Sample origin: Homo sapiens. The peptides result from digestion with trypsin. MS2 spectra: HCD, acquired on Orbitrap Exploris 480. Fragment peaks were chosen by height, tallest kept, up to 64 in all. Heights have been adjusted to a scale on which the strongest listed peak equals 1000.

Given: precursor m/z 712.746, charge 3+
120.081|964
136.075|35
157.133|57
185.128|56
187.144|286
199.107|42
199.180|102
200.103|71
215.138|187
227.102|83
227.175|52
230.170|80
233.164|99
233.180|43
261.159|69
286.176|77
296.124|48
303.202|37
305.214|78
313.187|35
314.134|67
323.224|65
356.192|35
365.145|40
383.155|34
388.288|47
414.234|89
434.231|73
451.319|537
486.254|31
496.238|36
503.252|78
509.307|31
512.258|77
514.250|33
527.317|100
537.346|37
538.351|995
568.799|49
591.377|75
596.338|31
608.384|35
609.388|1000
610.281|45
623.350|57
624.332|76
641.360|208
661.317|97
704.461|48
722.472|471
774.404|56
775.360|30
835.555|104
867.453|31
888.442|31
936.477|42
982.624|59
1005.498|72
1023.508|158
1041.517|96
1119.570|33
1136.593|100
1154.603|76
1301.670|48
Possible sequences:
* TLAQLNPESSLFIIASK(+304.21)	high
Elemental formula: C91[13C]7H163N21[15N]2O29; Monoisotopic mass: 2135.2163 Da; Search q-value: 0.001; Precursor neutral mass: 2135.216 Da; Order not shown by the fragments: T1-L2, P7-E8
Peak annotations: y1 = 451.319, y2 = 538.351, y3 = 609.388, y4 = 722.472, y5 = 835.555, y6 = 982.624, b2 = 215.138, b3 = 286.176, b4 = 414.234, b5 = 527.317, b6 = 641.360, b8 = 867.453, b10 = 1041.517, b11 = 1154.603, b12 = 1301.670, y3-H2O = 591.377, y4-H2O = 704.461, b5-H2O = 509.307, b6-H2O = 623.350, b6-NH3 = 624.332, b9-H2O = 936.477, b10-H2O = 1023.508, b11-H2O = 1136.593, a2 = 187.144, LA-CO internal = 157.133, LA internal = 185.128, PE-CO internal = 199.107, II-CO internal = 199.180, AQ internal = 200.103, PE internal = 227.102, II internal = 227.175, LF-CO internal = 233.164, LF internal = 261.159, PES-H2O internal = 296.124, LAQ internal = 313.187, PES internal = 314.134, QLN internal = 356.192, PESSL internal = 514.250, PESSLF internal = 661.317, immonium F = 120.081, intact tag = 305.214